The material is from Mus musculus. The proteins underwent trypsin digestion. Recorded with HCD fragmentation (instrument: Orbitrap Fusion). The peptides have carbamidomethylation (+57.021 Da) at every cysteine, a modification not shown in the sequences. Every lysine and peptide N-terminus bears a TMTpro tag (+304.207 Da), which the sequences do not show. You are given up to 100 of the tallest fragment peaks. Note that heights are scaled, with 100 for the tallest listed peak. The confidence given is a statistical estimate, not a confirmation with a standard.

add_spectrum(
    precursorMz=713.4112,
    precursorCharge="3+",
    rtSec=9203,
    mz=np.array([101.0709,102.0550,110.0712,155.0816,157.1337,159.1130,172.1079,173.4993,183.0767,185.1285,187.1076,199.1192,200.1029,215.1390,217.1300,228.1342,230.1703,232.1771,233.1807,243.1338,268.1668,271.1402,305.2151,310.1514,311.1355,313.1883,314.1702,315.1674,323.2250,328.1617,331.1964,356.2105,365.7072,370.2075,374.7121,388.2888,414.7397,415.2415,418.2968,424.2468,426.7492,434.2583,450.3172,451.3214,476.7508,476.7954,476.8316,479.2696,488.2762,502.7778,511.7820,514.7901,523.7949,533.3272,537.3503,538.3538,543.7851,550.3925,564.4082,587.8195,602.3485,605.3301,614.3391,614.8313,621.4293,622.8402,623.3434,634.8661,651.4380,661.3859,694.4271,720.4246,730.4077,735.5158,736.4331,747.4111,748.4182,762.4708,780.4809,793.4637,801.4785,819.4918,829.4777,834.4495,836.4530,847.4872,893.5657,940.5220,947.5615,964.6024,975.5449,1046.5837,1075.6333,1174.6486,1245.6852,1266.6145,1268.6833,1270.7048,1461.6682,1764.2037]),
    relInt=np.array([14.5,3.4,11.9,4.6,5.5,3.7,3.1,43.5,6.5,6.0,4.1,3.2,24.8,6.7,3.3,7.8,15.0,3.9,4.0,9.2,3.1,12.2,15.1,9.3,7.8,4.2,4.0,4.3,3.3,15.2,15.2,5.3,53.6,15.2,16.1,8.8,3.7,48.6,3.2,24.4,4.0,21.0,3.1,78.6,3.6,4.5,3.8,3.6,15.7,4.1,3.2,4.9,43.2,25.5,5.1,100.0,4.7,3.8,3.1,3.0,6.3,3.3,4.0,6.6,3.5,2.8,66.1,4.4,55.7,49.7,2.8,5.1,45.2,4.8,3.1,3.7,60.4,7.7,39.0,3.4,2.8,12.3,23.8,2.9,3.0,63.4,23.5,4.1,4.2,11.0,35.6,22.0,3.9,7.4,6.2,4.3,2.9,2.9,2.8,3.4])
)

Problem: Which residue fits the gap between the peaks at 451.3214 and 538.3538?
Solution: The step is 87.0324; serine (S) has residue mass 87.0320 and matches it.

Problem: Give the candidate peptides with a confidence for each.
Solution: EVQSVQAQALELSK, strong

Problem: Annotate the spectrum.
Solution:
- 101.0709: imm Q
- 102.0550: imm E
- 157.1337: AL-CO internal
- 159.1130: SV-CO internal
- 172.1079: QA-CO internal
- 185.1285: AL internal
- 187.1076: SV internal
- 200.1029: QA internal
- 215.1390: LE-CO internal
- 228.1342: VQ internal
- 243.1338: LE internal
- 271.1402: AQA internal
- 305.2151: tag ion
- 313.1883: QAL internal
- 314.1702: ALE internal
- 315.1674: VQS internal
- 328.1617: QAQ internal
- 434.2583: b1
- 451.3214: y1
- 533.3272: b2
- 538.3538: y2
- 651.4380: y3
- 661.3859: b3
- 720.4246: a4
- 730.4077: b4-H2O
- 748.4182: b4
- 762.4708: y4-H2O
- 780.4809: y4
- 819.4918: a5
- 829.4777: b5-H2O
- 847.4872: b5
- 893.5657: y5
- 964.6024: y6
- 975.5449: b6
- 1046.5837: b7
- 1075.6333: y7-NH3
- 1174.6486: b8
- 1245.6852: b9